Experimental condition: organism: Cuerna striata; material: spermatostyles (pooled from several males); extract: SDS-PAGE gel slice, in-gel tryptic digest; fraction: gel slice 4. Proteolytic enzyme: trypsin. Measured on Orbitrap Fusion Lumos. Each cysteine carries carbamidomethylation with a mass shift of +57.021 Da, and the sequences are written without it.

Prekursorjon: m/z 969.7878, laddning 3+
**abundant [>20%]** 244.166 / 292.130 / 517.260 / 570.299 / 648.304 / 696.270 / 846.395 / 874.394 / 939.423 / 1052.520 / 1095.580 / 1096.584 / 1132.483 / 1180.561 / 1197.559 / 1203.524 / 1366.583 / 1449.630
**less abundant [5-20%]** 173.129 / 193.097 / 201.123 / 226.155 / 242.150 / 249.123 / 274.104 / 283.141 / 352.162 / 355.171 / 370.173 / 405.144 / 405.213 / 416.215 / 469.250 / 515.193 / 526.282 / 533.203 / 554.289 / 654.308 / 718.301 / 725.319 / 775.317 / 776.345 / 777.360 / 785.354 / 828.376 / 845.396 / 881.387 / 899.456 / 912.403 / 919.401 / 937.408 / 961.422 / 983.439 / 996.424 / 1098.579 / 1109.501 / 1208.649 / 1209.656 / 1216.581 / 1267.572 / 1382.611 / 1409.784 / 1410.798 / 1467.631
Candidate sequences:
- GYSICHGVSGNAYTFLQLYQMTGDPK: 99%
Modified residues: only the fixed ones
Molecular formula: C129H191N33O40S2
Calculated mass: 2906.3368 Da
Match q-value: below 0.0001
Order taken from the database: G1-H6, G10-N11, F15-L16, Y19-Q20, G23-D24, P25-K26
Assignments: y2 = 244.166; y4 = 416.215; y5 = 517.260; y6 = 648.304; y8 = 939.423; y9 = 1052.520; y10 = 1180.561; b6 = 718.301; b7 = 775.317; b8 = 874.394; b9 = 961.422; b11 = 1132.483; b12 = 1203.524; b13 = 1366.583; b14 = 1467.631; y2-H2O = 226.155; b14-H2O = 1449.630; b14-H2O++ = 725.319; a2 = 193.097; a8 = 846.395; internal SI-CO = 173.129; internal SI = 201.123; internal LQ = 242.150; internal TF = 249.123; internal TGD = 274.104; internal YQ = 292.130; internal MTGD = 405.144; internal QLY = 405.213